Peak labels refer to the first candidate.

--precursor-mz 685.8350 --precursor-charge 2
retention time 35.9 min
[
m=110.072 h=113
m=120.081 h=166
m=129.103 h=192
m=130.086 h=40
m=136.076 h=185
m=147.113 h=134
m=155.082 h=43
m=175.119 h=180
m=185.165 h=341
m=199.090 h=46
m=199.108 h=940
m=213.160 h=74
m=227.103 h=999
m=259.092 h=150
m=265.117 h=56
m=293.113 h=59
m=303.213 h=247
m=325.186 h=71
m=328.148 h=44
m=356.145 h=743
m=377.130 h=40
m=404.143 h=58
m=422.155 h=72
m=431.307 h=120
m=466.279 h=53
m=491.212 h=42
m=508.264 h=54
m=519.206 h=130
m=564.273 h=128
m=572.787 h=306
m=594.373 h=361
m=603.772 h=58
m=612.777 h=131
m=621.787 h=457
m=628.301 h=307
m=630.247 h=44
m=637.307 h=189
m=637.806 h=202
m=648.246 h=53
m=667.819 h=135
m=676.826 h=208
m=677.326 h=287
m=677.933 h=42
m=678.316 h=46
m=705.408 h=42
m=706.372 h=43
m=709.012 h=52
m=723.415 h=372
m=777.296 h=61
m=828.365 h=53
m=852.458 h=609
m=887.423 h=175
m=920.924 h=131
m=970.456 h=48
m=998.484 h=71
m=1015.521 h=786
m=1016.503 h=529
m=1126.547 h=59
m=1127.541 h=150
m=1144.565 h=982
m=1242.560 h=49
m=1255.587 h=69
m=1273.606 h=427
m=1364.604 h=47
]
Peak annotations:
147.113  y1 +K
303.213  y2 +R
431.307  y3 +K
594.373  y4 +Y
723.415  y5 +E
852.458  y6 +E
1015.521  y7 +Y
508.264  y7²⁺
1144.565  y8 +E
572.787  y8²⁺
1273.606  y9 +E
637.307  y9²⁺
227.103  b2 +PE
356.145  b3 +E
519.206  b4 +Y
648.246  b5 +E
777.296  b6 +E
612.777  b9²⁺ +YKR
129.103  y1-H2O
130.086  y1-NH3
705.408  y5-H2O
1126.547  y8-H2O
1127.541  y8-NH3
564.273  y8-NH3²⁺
1255.587  y9-H2O
628.301  y9-H2O²⁺
603.772  b9-H2O²⁺
199.108  a2
328.148  a3
491.212  a4
676.826  parent-H2O²⁺
677.326  parent-NH3²⁺
259.092  EE internal
265.117  EY-CO internal
293.113  EY internal
404.143  EEY-H2O internal
422.155  EEY internal
136.076  Imm-Y
637.806  y9²⁺ iso1
Peptide candidates:
* PEEYEEYKRK (prob. 0.99)
PTMs: none; Chemical formula: C61H91N15O21; Theoretical neutral mass: 1369.6514 Da; Intensity explained: 77%; Backbone bonds with an ion: 9 of 9; Protein match: Protein FAM221A (FAM221A, A4D161); Species: Homo sapiens; Observed mass: 1369.655 Da

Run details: The origin of the sample is Homo sapiens. Fragmentation method: HCD.